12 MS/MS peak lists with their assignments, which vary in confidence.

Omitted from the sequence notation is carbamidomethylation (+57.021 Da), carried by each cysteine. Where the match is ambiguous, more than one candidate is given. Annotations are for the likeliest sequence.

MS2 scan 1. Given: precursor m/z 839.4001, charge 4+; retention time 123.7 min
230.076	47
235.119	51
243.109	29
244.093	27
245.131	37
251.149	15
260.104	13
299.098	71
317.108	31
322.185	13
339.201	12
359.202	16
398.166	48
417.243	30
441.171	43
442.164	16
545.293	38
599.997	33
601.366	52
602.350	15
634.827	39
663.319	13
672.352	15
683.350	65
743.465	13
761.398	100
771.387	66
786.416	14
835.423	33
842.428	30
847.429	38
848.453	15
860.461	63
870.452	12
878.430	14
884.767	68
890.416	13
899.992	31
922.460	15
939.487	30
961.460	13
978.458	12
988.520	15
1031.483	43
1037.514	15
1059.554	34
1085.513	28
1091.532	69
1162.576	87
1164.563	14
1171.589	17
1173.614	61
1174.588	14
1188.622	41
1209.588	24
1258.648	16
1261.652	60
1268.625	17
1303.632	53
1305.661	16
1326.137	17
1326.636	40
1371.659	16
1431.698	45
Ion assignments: 417.24 = y3+ +IER | 601.37 = y5+ +AI | 761.40 = y6+ +C | 860.46 = y7+ +V | 988.52 = y8+ +Q | 1059.55 = y9+ +A | 1188.62 = y10+ +E | 1303.63 = y11+ +D | 1431.70 = y12+ +K | 1326.14 = y22++ | 245.13 = b2+ +IM | 1171.59 = y10-NH3+ | 1268.63 = y21-H2O++ | 1326.64 = y22++ M+1
Interpretation: IMQNTDPHSQEYVEHLKDEAQVCAIIER as its M+1 isotope (0.45); or IMQNTDPHSQ[Deamidated]EYVEHLKDEAQVCAIIER (0.20); or IMQN[Deamidated]TDPHSQEYVEHLKDEAQVCAIIER (0.10); or IMQ[Deamidated]NTDPHSQEYVEHLKDEAQVCAIIER (0.10)
Precursor neutral mass: 3353.571 Da (M+1 peak)

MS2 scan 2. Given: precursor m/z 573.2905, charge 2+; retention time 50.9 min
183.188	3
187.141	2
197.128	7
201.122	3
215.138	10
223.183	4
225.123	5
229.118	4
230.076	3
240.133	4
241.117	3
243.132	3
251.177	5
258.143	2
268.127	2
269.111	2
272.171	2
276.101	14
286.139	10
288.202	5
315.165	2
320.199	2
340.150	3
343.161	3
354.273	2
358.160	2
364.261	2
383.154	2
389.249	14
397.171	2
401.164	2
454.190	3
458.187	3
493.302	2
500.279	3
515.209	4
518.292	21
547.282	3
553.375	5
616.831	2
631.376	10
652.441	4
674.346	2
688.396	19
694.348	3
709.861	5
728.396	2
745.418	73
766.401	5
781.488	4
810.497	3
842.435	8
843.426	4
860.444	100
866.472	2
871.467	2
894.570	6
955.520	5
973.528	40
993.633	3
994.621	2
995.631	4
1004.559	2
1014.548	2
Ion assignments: 288.20 = y2+ +LR | 389.25 = y3+ +T | 518.29 = y4+ +E | 631.38 = y5+ +L | 688.40 = y6+ +G | 745.42 = y7+ +G | 860.44 = y8+ +D | 973.53 = y9+ +I | 286.14 = b2+ +[Carbamyl]-EI | 401.16 = b3+ +D | 458.19 = b4+ +G | 515.21 = b5+ +G | 500.28 = y4-H2O+ | 728.40 = y7-NH3+ | 842.44 = y8-H2O+ | 955.52 = y9-H2O+ | 268.13 = b2-H2O+ | 383.15 = b3-H2O+ | 258.14 = a2+ | 197.13 = internal TL-H2O | 201.12 = internal ID-CO | 215.14 = internal TL | 225.12 = internal LE-H2O | 229.12 = internal ID | 230.08 = internal DGG | 243.13 = internal LE | 343.16 = internal IDGG
Interpretation: [Carbamyl]-EIDGGLETLR (0.99)
Share of listed intensity explained: 75%
Precursor neutral mass: 1144.566 Da

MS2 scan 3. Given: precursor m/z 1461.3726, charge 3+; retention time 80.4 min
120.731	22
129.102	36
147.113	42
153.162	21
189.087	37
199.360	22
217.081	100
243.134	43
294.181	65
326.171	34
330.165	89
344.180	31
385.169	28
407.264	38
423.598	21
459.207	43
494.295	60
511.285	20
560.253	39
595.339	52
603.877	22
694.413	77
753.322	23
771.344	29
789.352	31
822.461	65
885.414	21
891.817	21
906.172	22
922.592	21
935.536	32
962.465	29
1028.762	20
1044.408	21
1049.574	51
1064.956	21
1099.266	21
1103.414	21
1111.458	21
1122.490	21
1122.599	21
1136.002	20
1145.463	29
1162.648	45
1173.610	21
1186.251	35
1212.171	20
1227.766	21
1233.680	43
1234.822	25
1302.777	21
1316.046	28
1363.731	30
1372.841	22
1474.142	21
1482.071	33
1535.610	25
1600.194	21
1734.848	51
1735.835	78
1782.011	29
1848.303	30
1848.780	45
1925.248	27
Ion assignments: 147.11 = y1+ +K | 294.18 = y2+ +F | 407.26 = y3+ +L | 494.30 = y4+ +S | 595.34 = y5+ +T | 694.41 = y6+ +V | 822.46 = y7+ +Q | 1173.61 = y22++ | 217.08 = b2+ +SE | 330.17 = b3+ +I | 459.21 = b4+ +E | 560.25 = b5+ +T | 789.35 = b7+ +QT | 129.10 = y1-H2O+ | 771.34 = b7-H2O+ | 189.09 = a2+ | 326.17 = internal IET-H2O | 344.18 = internal IET | 385.17 = internal GPET
Interpretation: SEIETQTEGSTEKENDEEKGPETVGSEVEALNLQVTSLFK (0.90)
Share of listed intensity explained: 42%
Precursor neutral mass: 4381.096 Da

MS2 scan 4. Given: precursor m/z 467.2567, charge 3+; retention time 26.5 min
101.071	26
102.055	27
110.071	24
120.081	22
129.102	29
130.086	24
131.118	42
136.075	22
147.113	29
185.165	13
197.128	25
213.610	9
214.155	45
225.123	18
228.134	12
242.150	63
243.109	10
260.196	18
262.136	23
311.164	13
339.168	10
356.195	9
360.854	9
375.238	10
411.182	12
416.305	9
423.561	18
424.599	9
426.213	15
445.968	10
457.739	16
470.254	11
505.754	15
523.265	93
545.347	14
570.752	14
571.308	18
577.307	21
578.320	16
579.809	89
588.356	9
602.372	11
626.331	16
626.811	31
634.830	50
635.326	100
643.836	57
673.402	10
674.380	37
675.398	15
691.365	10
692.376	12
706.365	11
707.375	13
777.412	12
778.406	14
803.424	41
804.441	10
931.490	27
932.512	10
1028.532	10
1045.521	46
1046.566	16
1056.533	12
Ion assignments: 147.11 = y1+ +K | 260.20 = y2+ +L | 674.38 = y5+ +EER | 803.42 = y6+ +E | 931.49 = y7+ +Q | 1045.52 = y8+ +N | 523.27 = y8++ | 579.81 = y9++ +I | 643.84 = y10++ +Q | 242.15 = b2+ +IQ | 129.10 = y1-H2O+ | 130.09 = y1-NH3+ | 634.83 = y10-H2O++ | 635.33 = y10-NH3++ | 225.12 = b2-NH3+ | 214.16 = a2+ | 228.13 = internal IN | 243.11 = internal NQ | 356.20 = internal QIN | 101.07 = imm. Q | 102.06 = imm. E
Interpretation: IQINQEEERLK (0.99)
Share of listed intensity explained: 57%
Precursor neutral mass: 1398.748 Da

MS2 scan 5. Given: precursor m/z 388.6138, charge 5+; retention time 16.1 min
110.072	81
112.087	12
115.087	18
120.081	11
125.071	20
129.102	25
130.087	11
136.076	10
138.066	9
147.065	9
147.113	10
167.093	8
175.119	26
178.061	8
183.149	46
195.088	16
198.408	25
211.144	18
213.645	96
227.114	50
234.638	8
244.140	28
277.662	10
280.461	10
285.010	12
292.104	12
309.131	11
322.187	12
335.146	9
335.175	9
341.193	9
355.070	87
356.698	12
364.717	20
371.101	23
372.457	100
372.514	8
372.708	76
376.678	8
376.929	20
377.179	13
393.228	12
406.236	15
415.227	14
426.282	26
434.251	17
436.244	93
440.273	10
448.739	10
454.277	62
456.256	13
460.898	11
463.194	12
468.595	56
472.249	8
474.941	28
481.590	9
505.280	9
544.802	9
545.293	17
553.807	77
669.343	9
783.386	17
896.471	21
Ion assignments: 147.11 = y1+ +K | 440.27 = y3+ +HR | 277.66 = y4++ +N | 669.34 = y5+ +N[Deamidated] | 335.18 = y5++ | 783.39 = y6+ +N | 896.47 = y7+ +L | 448.74 = y7++ | 505.28 = y8++ +I | 553.81 = y9++ +P | 415.23 = y10+++ +H | 472.25 = y12+++ +NG | 244.14 = b2+ +SR | 341.19 = b3+ +P | 454.28 = b4+ +L | 129.10 = y1-H2O+ | 130.09 = y1-NH3+ | 545.29 = y9-NH3++ | 227.11 = b2-NH3+ | 426.28 = a4+ | 309.13 = internal NGH | 110.07 = imm. H | 112.09 = imm. R-NH3
Interpretation: SRPLANGHPILNN[Deamidated]NHRK (0.80); or SRPLANGHPILNNN[Deamidated]HRK (0.20)
Precursor neutral mass: 1938.033 Da

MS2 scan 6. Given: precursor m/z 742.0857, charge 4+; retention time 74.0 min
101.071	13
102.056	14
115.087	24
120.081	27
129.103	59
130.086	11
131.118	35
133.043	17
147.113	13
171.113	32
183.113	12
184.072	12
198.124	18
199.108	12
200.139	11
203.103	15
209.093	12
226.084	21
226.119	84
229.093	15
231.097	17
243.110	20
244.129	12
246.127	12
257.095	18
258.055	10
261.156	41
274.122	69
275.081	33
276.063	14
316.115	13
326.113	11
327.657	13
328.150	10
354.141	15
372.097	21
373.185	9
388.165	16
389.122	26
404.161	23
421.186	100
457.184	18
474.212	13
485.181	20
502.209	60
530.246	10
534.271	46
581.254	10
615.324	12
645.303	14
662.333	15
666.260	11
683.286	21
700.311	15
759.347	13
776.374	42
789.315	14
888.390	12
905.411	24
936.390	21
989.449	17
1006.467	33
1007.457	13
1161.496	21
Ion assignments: 147.11 = y1+ +K | 261.16 = y2+ +N | 421.19 = y3+ +C | 534.27 = y4+ +I | 662.33 = y5+ +Q | 776.37 = y6+ +N | 905.41 = y7+ +E | 1006.47 = y8+ +T | 274.12 = b2+ +LC | 388.17 = b3+ +N | 502.21 = b4+ +N | 700.31 = b6+ +PT | 129.10 = y1-H2O+ | 130.09 = y1-NH3+ | 244.13 = y2-NH3+ | 404.16 = y3-NH3+ | 645.30 = y5-NH3+ | 759.35 = y6-NH3+ | 888.39 = y7-NH3+ | 485.18 = b4-NH3+ | 581.25 = b5-H2O+ | 683.29 = b6-NH3+ | 246.13 = a2+ | 474.21 = a4+ | 171.11 = internal PT-CO | 198.12 = internal PQ-CO | 199.11 = internal PT | 203.10 = internal TE-CO | 226.12 = internal PQ | 229.09 = internal NN | 231.10 = internal TE | 243.11 = internal NQ | 275.08 = internal CN | 276.06 = internal DC | 373.19 = internal PQF | 389.12 = internal CNN | 615.32 = internal PQFGGK | 101.07 = imm. Q | 102.06 = imm. E | 120.08 = imm. F | 133.04 = imm. C(cam)
Interpretation: LCNNPTPQFGGKDCVGDVTENQICNK (0.90)
Share of listed intensity explained: 75%
Precursor neutral mass: 2964.314 Da

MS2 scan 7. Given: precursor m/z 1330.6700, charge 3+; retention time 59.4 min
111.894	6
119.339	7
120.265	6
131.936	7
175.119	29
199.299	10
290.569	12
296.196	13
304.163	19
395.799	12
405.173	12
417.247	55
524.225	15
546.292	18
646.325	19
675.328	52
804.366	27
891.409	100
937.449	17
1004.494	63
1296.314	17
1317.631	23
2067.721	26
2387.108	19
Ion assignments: 175.12 = y1+ +R | 304.16 = y2+ +E | 417.25 = y3+ +L | 546.29 = y4+ +E | 675.33 = y5+ +E | 804.37 = y6+ +E | 891.41 = y7+ +S | 1004.49 = y8+ +L | 1317.63 = y11+ +GQQ | 937.45 = b8-NH3+
Interpretation: NNENLQQILTNATIMVVSVTASTTQGQQLSEEELER as its M+1 isotope (0.85); or something else (0.15)
Share of listed intensity explained: 69%
Precursor neutral mass: 3988.988 Da (M+1 peak)

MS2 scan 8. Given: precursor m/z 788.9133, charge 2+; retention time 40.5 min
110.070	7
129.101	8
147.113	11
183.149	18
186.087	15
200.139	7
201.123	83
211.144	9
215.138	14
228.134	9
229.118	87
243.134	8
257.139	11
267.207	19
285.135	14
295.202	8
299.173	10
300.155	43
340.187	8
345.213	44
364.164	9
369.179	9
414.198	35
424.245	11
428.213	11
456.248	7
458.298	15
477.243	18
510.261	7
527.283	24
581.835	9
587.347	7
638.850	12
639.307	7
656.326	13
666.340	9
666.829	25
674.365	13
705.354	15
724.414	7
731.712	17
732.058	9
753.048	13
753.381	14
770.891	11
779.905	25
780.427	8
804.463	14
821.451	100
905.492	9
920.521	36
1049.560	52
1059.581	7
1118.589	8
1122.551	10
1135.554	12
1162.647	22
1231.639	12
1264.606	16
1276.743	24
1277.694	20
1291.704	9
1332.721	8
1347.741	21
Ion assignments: 147.11 = y1+ +K | 345.21 = y3+ +PT | 458.30 = y4+ +L | 821.45 = y7+ +PHE | 920.52 = y8+ +V | 1049.56 = y9+ +E | 1162.65 = y10+ +L | 638.85 = y11++ +N | 674.37 = y12++ +A | 229.12 = b2+ +DL | 300.16 = b3+ +A | 414.20 = b4+ +N | 527.28 = b5+ +L | 656.33 = b6+ +E | 1231.64 = b11+ | 129.10 = y1-H2O+ | 510.26 = b5-NH3+ | 201.12 = a2+ | 779.91 = p-NH3++ | 183.15 = internal LP-CO | 186.09 = internal AN | 200.14 = internal NL-CO | 211.14 = internal LP | 215.14 = internal LE-CO | 228.13 = internal NL | 243.13 = internal LE | 299.17 = internal LAN | 340.19 = internal ELP | 364.16 = internal PHE | 428.21 = internal ANLE | 456.25 = internal NLEV | 477.24 = internal PHEL | 110.07 = imm. H
Interpretation: DLANLEVPHELPTK as its M+1 isotope (0.90)
Share of listed intensity explained: 68%
Precursor neutral mass: 1575.812 Da (M+1 peak)

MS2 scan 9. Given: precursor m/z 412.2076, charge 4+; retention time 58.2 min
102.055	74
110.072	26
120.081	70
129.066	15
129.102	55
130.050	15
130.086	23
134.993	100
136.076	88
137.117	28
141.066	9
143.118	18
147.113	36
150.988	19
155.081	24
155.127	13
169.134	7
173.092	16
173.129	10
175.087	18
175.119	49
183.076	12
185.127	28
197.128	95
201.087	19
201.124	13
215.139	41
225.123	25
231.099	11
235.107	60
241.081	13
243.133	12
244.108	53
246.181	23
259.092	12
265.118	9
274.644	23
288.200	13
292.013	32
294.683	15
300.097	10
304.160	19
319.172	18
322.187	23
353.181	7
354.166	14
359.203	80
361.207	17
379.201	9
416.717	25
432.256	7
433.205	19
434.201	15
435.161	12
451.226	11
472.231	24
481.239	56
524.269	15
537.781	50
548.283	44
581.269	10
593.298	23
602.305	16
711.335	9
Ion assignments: 175.12 = y1+ +R | 304.16 = y2+ +Q[Deamidated] | 432.26 = y3+ +K | 294.68 = y4++ +R | 359.20 = y5++ +E | 416.72 = y6++ +D | 481.24 = y7++ +E | 537.78 = y8++ +L | 602.31 = y9++ +E | 243.13 = b2+ +EL | 472.23 = y7-H2O++ | 593.30 = y9-H2O++ | 225.12 = b2-H2O+ | 354.17 = b3-H2O+ | 102.06 = a1+ | 215.14 = a2+
Interpretation: ELEAELEDERKQ[Deamidated]R (0.99)
Share of listed intensity explained: 30%
Precursor neutral mass: 1644.801 Da

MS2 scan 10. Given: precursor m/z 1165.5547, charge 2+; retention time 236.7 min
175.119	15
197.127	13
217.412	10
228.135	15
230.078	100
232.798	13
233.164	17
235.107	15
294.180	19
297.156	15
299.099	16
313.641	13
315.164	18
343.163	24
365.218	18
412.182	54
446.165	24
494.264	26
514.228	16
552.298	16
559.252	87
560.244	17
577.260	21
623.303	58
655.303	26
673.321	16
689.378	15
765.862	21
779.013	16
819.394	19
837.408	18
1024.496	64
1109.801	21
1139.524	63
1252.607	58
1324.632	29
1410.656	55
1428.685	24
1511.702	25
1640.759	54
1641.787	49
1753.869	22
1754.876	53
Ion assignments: 294.18 = y2+ +FK | 365.22 = y3+ +A | 494.26 = y4+ +E | 623.30 = y5+ +E | 1024.50 = y9+ | 1139.52 = y10+ +D | 1252.61 = y11+ +L | 1410.66 = y13+ +SA | 1511.70 = y14+ +T | 1640.76 = y15+ +E | 1753.87 = y16+ +I | 230.08 = b2+ +NN[Deamidated] | 343.16 = b3+ +L | 577.26 = b5+ +SF | 819.39 = b7+ +IE | 412.18 = b4-H2O+ | 559.25 = b5-H2O+ | 560.24 = b5-NH3+ | 673.32 = b6-NH3+ | 315.16 = a3+ | 235.11 = internal SF
Interpretation: NN[Deamidated]LSFIETSALDSTNVEEAFK (0.65); or N[Deamidated]NLSFIETSALDSTNVEEAFK (0.35)
Precursor neutral mass: 2329.095 Da

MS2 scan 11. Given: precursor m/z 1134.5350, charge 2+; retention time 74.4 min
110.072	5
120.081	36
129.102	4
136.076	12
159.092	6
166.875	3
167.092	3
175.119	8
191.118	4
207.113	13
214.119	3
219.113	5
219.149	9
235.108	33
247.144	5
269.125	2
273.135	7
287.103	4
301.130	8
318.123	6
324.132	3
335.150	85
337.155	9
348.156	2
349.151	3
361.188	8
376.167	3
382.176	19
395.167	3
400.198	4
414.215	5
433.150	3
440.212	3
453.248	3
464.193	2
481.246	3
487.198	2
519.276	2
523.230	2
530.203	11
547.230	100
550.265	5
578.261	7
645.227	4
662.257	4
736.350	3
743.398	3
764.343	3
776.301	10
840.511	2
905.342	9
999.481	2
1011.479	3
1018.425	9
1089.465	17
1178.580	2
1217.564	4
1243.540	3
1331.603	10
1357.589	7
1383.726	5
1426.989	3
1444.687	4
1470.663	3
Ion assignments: 175.12 = y1+ +R | 335.15 = y2+ +C | 547.23 = y4+ +PD | 662.26 = y5+ +D | 776.30 = y6+ +N | 905.34 = y7+ +E | 1018.43 = y8+ +L | 1089.47 = y9+ +A | 235.11 = b2+ +YA | 382.18 = b3+ +F | 481.25 = b4+ +V | 318.12 = y2-NH3+ | 433.15 = y3-NH3+ | 530.20 = y4-NH3+ | 645.23 = y5-NH3+ | 1243.54 = y10-NH3+ | 1357.59 = y11-NH3+ | 1470.66 = y12-NH3+ | 578.26 = b5-NH3+ | 764.34 = b6-NH3+ | 207.11 = a2+ | 453.25 = a4+ | 191.12 = internal AF-CO | 214.12 = internal VN | 219.11 = internal AF | 219.15 = internal FV-CO | 247.14 = internal FV | 273.14 = internal NW-CO | 301.13 = internal NW | 361.19 = internal FVN | 400.20 = internal VNW | 414.22 = internal NWI | 120.08 = imm. F | 136.08 = imm. Y | 159.09 = imm. W
Interpretation: YAFVNWINK[Carbamyl]ALENDPDCR (0.98)
Share of listed intensity explained: 82%
Precursor neutral mass: 2267.055 Da

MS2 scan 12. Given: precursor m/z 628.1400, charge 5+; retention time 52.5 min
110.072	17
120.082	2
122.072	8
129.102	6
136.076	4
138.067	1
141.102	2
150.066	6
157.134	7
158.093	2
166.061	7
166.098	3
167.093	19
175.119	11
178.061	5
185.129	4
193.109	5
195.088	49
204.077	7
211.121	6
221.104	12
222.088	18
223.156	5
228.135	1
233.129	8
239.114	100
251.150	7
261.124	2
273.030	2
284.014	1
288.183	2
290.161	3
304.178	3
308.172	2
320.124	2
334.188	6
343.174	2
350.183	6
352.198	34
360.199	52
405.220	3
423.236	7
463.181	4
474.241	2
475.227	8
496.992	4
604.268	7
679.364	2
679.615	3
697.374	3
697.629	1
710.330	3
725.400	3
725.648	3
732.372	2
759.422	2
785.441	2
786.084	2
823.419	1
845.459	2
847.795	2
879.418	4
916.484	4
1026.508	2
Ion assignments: 175.12 = y1+ +R | 360.20 = y4+ +GGA | 475.23 = y5+ +N[Deamidated] | 604.27 = y6+ +E | 732.37 = y7+ +K | 916.48 = y9+ +AL | 785.44 = y15++ | 239.11 = b2+ +TH | 352.20 = b3+ +L | 423.24 = b4+ +A | 158.09 = y1-NH3+ | 343.17 = y4-NH3+ | 221.10 = b2-H2O+ | 334.19 = b3-H2O+ | 211.12 = a2+ | 157.13 = internal LA-CO | 185.13 = internal LA | 223.16 = internal HL-CO | 233.13 = internal PY-CO | 251.15 = internal HL | 261.12 = internal PY | 463.18 = internal PYSD | 110.07 = imm. H | 136.08 = imm. Y
Interpretation: THLAPYSDELRQRLAARLEALKEN[Deamidated]GGAR (0.90)
Share of listed intensity explained: 61%
Precursor neutral mass: 3135.664 Da

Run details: Sample from Homo sapiens. enzyme=trypsin. Fragmentation | HCD.